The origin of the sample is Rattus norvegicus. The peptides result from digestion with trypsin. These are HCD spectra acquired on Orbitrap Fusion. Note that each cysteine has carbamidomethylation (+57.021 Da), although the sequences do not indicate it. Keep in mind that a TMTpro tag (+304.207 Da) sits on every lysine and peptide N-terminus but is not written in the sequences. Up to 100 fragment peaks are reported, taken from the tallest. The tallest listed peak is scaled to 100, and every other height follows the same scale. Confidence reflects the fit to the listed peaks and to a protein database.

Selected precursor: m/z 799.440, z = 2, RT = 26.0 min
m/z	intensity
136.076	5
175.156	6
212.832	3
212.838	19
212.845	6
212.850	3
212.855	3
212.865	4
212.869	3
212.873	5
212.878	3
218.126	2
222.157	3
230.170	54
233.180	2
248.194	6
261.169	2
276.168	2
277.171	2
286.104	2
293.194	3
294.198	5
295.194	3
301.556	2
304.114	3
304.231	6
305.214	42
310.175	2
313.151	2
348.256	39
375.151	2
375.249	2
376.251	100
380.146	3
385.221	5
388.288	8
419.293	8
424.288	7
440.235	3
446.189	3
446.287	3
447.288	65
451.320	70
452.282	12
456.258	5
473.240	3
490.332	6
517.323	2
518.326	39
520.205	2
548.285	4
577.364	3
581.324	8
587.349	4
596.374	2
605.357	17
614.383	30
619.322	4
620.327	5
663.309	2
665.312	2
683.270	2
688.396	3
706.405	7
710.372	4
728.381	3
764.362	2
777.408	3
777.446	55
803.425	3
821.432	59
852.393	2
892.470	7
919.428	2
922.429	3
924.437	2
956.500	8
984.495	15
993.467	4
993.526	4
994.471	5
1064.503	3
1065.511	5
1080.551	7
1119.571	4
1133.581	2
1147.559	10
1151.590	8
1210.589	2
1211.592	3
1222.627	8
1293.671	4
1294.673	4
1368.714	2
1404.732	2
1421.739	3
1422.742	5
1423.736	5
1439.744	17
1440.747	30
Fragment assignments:
mz,ion
376.25,b1
451.32,y1
447.29,b2
821.43,b6
777.45,y3
305.21,whole tag
348.26,a1
518.33,b3
614.38,y2
605.36,b4
984.50,b7
1147.56,b8
419.29,a2
1222.63,y8
956.50,a7
1151.59,y7
706.41,b5
1080.55,y6
892.47,y4
490.33,a3
136.08,imm(Y)
587.35,b4-H2O
1119.57,a8
993.53,y5
688.40,b5-H2O
577.36,a4
380.15,internal TDY
304.11,internal STD
803.43,b6-H2O
375.15,internal ASTD
596.37,y2-H2O
1133.58,y7-H2O
286.10,internal STD-H2O
What it could be: {"AAASTDYYK": "high, 99%"}
Modifications: only the fixed ones
Chemical formula: C60[13C]14H114N12[15N]4O22
Monoisotopic mass: 1596.8645 Da
Observed mass: 1596.865 Da
Stretches of unproven order: none